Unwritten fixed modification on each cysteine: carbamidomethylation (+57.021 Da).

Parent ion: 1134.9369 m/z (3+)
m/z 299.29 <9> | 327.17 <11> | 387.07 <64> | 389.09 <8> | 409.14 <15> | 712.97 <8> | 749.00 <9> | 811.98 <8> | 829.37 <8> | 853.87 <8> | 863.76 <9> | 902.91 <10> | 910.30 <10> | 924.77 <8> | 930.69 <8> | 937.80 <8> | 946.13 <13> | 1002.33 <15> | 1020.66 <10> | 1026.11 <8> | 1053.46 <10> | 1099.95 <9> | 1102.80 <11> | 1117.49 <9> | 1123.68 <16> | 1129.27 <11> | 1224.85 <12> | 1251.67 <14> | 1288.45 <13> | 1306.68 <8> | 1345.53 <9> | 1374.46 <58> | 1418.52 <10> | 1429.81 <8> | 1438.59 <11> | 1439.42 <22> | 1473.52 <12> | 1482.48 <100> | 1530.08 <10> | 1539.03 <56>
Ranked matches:
#1 GVGIISEGNETVEDIAARLNIPVNQVNPREAK (prob. 0.90)
Chemical formula: C145H244N44O50; Theoretical neutral mass: 3401.7903 Da; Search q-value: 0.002; Source protein: Sodium/potassium-transporting ATPase subunit alpha (LOC110081459, A0ABM5F4D5); Location: 634-665; Measured neutral mass: 3401.789 Da; Order taken from the database: G1-I4, G8-N9, E10-D14, I15-A16, A17-I21, P22-K32
Assignments: 299.29 [a4] | 327.17 [b4] | 910.30 [y16^2+] | 1002.33 [y18^2+] | 1129.27 [parent-H2O^3+] | 1251.67 [y11] | 1288.45 [y23^2+] | 1345.53 [b26^2+ or y24^2+] | 1374.46 [y25^2+] | 1429.81 [y26-H2O^2+] | 1438.59 [y26^2+] | 1482.48 [y27^2+] | 1539.03 [y28^2+]

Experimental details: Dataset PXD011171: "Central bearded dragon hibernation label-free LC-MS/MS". Sample from Pogona vitticeps. The protein sample was treated with trypsin for digestion. The instrument in this experiment was Orbitrap Fusion Lumos. Expect fragment mass errors of up to 0.5 m/z.